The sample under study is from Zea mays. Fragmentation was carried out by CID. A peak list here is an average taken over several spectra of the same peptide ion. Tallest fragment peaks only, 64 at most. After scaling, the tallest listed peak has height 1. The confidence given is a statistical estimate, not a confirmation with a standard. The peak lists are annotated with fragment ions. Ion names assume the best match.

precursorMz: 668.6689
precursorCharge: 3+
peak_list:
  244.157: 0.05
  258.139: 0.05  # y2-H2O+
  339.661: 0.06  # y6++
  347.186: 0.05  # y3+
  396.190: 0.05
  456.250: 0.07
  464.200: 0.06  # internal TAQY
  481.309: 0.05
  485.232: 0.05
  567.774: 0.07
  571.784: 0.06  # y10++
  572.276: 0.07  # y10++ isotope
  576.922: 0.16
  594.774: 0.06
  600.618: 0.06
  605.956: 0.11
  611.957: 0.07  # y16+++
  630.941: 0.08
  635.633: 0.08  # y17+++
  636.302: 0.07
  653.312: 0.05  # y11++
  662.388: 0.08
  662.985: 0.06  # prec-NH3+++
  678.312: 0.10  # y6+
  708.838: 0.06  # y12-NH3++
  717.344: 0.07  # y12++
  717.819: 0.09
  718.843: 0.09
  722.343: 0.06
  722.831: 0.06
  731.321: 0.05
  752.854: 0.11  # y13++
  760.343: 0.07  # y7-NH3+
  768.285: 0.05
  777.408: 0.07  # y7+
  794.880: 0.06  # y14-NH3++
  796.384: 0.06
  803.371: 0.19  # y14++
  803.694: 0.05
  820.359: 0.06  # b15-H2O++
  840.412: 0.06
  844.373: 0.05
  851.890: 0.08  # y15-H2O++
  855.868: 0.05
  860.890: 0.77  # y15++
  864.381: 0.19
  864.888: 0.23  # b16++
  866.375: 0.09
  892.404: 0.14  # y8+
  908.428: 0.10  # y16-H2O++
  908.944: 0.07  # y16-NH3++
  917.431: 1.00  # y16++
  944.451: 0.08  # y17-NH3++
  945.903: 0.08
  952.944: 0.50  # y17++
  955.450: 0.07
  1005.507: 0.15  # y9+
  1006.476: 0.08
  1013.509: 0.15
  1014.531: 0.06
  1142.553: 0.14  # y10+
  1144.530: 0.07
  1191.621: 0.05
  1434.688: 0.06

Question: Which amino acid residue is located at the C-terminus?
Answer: Lysine, symbol K.

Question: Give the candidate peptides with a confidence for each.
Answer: VALDTAQYHIDVTETAEK
Estimated probability: 99%